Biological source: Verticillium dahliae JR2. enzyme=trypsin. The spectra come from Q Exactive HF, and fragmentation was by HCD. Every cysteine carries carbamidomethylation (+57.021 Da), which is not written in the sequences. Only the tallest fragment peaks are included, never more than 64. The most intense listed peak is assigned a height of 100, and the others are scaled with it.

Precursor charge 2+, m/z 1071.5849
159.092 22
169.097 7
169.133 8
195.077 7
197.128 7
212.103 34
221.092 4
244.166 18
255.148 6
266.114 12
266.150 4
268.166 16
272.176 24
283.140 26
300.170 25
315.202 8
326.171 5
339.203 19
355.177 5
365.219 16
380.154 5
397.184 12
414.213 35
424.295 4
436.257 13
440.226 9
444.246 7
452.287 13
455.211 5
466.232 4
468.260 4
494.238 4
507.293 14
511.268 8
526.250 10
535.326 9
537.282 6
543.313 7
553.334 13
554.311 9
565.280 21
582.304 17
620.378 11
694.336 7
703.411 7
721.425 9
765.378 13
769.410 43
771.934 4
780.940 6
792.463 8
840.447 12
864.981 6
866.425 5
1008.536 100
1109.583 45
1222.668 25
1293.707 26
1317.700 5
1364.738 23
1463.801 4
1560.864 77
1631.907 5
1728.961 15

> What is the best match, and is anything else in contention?
WLNPAPVAALTPAAPEVEAPK
Estimated confidence: very strong, 99%

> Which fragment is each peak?
159.092 is Imm-W, 169.097 is PA internal, 169.133 is PV-CO internal, 197.128 is PV internal, 212.103 is NP internal, 244.166 is y2, 266.150 is PAP internal, 268.166 is APV internal, 272.176 is a2, 283.140 is NPA internal, 300.170 is b2, 315.202 is y3, 326.171 is PEV internal, 339.203 is APVA internal, 365.219 is PAPV internal, 397.184 is b3-NH3, 414.213 is b3, 436.257 is PAPVA internal, 444.246 is y4, 452.287 is PVAAL internal, 455.211 is PEVE internal, 466.232 is PAAPE internal, 494.238 is b4-NH3, 507.293 is PAPVAA internal, 511.268 is b4, 526.250 is PEVEA internal, 543.313 is y5, 553.334 is PVAALT internal, 554.311 is a5, 565.280 is b5-NH3, 582.304 is b5, 769.410 is y7, 771.934 is y16-H2O++, 780.940 is y16++, 840.447 is y8, 864.981 is y18++, 1008.536 is y10, 1109.583 is y11, 1222.668 is y12, 1293.707 is y13, 1364.738 is y14, 1463.801 is y15, 1560.864 is y16, 1631.907 is y17, 1728.961 is y18

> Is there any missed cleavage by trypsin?
None were missed.

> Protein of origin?
Mandelate racemase/muconate lactonizing enzyme C-terminal domain-containing protein (VDGE_06701, A0A444RVY2), residues 403 to 423 (not unique: other genes encoding it, 1).

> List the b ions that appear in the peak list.
b2, b3, b4 and b5.